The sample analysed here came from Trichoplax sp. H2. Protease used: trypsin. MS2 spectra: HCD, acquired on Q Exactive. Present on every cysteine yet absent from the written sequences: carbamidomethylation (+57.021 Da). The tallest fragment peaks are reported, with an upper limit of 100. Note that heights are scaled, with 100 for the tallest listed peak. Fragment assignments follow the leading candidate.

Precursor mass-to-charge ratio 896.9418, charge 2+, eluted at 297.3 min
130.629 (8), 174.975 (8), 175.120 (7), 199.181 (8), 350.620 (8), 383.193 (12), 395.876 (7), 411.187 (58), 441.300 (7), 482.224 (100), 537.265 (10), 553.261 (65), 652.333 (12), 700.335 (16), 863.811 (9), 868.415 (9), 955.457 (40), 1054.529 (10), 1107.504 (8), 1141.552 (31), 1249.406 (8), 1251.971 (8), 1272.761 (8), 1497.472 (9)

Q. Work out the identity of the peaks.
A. y5 (537.265) | y6 (700.335) | y8 (868.415) | y9 (955.457) | y10 (1054.529) | y11 (1141.552) | b4 (411.187) | b5 (482.224) | b6 (553.261) | b7 (652.333) | a4 (383.193)

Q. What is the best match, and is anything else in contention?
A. [Gln->pyro-Glu]-QGEIAAVSVSPAYGFGEK (99%)

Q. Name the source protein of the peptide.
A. peptidylprolyl isomerase (TRIADDRAFT_51478, B3RJB5, Trichoplax adhaerens), residues 206 to 223.

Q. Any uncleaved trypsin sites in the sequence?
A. No site was missed.

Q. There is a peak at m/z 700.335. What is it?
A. The ion y6 gives the peak at m/z 700.335; it corresponds to the last 6 residues (YGFGEK), charge 1+.